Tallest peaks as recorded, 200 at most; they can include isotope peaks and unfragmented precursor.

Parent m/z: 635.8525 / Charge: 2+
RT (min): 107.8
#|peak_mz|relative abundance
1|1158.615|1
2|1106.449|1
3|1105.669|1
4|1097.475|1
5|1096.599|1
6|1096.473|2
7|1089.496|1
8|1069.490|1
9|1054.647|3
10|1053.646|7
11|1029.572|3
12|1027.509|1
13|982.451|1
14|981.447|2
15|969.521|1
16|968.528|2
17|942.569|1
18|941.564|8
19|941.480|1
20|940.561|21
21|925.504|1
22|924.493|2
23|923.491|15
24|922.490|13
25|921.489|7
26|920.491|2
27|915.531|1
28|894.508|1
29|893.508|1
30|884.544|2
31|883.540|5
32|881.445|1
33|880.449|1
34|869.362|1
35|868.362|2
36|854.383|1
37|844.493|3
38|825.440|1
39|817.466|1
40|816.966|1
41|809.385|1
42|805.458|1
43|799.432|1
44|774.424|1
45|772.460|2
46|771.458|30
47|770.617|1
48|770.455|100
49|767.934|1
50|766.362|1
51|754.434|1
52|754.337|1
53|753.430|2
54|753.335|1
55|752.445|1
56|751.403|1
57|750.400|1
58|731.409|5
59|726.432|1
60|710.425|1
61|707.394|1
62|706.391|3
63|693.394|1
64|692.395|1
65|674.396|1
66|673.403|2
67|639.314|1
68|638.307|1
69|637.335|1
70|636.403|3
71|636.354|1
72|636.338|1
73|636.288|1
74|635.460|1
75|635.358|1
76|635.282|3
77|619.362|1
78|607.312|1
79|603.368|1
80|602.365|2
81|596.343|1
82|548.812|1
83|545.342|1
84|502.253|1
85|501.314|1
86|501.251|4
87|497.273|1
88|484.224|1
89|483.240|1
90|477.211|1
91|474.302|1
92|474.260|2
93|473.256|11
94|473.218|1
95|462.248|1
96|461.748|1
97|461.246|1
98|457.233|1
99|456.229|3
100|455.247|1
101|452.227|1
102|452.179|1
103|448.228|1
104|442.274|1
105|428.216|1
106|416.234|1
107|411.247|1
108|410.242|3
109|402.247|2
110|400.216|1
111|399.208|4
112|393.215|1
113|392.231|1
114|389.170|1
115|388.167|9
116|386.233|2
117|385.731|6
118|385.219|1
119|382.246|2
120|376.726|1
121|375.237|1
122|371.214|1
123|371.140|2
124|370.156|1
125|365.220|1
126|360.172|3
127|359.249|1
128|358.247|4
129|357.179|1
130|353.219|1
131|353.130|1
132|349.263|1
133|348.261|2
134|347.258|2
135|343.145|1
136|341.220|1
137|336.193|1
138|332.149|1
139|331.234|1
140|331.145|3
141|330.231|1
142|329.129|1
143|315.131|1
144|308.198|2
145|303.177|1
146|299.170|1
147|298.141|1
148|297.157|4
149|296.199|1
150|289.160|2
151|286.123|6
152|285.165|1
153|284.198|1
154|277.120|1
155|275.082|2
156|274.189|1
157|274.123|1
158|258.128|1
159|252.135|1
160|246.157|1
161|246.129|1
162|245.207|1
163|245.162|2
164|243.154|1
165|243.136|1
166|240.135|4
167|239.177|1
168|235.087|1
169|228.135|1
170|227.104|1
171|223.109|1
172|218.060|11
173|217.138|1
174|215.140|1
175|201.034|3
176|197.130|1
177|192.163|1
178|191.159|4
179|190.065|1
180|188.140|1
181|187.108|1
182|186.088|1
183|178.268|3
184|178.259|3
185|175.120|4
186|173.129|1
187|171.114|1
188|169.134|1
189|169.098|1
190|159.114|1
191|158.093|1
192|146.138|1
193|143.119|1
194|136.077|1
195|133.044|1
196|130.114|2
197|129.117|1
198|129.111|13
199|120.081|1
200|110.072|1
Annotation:
mz,ion
175.120,y1
274.189,y2
402.247,y3
501.314,y4
602.365,y5
673.403,y6
770.455,y7
385.731,y7^2
883.540,y8
442.274,y8^2
940.561,y9
1053.646,y10
218.060,b2
331.145,b3
388.167,b4
501.251,b5
158.093,y1-NH3
385.219,y3-NH3
752.445,y7-H2O
753.430,y7-NH3
376.726,y7-H2O^2
370.156,b4-H2O
483.240,b5-H2O
190.065,a2
360.172,a4
473.256,a5
143.119,int LG-CO
169.098,int PA
171.114,int LG
228.135,int VQ
246.129,int C[Carbamidomethyl]L-CO
274.123,int C[Carbamidomethyl]L
284.198,int LGL
497.273,int PATVQ
596.343,int PATVQV
133.044,imm C(cam)
332.149,b3 isotope
386.233,y7^2 isotope
389.170,b4 isotope
474.260,a5 isotope
502.253,b5 isotope
603.368,y5 isotope
754.434,y7-NH3 isotope
771.458,y7 isotope
772.460,y7 2nd isotope
884.544,y8 isotope
941.564,y9 isotope
942.569,y9 2nd isotope
1054.647,y10 isotope
Rank 1: GC[Carbamidomethyl]LGLPATVQVR
How sure: 0.99
PTMs: carbamidomethylation on C2 | Formula: C54H95N17O16S | Theoretical neutral mass: 1269.6863 Da | Precursor mass error: +3.2 ppm | Explained intensity: 55% | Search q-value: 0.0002 | Organism: Rhizobium etli | Measured neutral mass: 1269.690 Da
Probably co-isolated: IENALGEAVLSR, charge 2, m/z 636.35; its peaks: b2 243.136, b3 357.179, y3 375.237, b4 428.216, y4 474.302, y5 545.342, y7 731.409, y8 844.493, y9 915.531, y10 1029.572, y11 1158.615

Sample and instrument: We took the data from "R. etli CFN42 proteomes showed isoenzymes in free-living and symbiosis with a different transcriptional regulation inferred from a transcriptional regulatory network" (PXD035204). Sample species: Rhizobium etli CFN 42. Sample conditions: strain: CFN42; material: bacteroids from root nodules; setting: symbiosis with Phaseolus vulgaris; time: 18 days post-inoculation. Digestion was done with trypsin. How were the spectra acquired? On LTQ, using HCD.